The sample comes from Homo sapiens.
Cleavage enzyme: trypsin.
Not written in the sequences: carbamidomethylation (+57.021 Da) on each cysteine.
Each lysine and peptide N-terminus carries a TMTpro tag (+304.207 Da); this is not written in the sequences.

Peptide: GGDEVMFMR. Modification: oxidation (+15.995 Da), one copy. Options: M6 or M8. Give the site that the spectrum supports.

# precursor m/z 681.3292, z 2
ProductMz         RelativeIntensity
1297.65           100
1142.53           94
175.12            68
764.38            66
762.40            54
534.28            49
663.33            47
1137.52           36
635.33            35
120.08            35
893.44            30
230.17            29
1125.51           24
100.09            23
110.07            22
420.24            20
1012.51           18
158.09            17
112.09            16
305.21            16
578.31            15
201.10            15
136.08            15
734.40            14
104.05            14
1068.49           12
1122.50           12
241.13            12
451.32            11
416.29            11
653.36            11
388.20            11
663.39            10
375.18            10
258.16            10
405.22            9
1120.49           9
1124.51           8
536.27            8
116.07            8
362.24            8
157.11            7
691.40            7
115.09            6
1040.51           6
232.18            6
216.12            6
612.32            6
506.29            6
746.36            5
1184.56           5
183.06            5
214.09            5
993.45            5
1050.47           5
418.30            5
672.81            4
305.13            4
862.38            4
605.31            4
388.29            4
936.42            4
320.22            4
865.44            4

Answer: M8 (GGDEVMFM[Oxidation]R). Checked against b6 at 893.44 and b7 at 1040.51: M8 fits, no fit for M6.

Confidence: 0.99
Peak annotations: y1 +R = 175.12, b1 +G = 362.24, b3 +GD = 534.28, b4 +E = 663.33, b5 +V = 762.40, b6 +M = 893.44, b7 +F = 1040.51, y1-H2O = 157.11, y1-NH3 = 158.09, y2-CH4SO = 258.16, y2-NH3 = 305.13, y3-CH4SO = 405.22, y4-CH4SO = 536.27, y6-CH4SO = 764.38, y8-CH4SO = 936.42, a3 = 506.29, a4 = 635.33, a5 = 734.40, a6 = 865.44, a7 = 1012.51, parent-NH3^2+ = 672.81, M immonium = 104.05, R-NH3 immonium = 112.09, F immonium = 120.08, tag ion = 305.21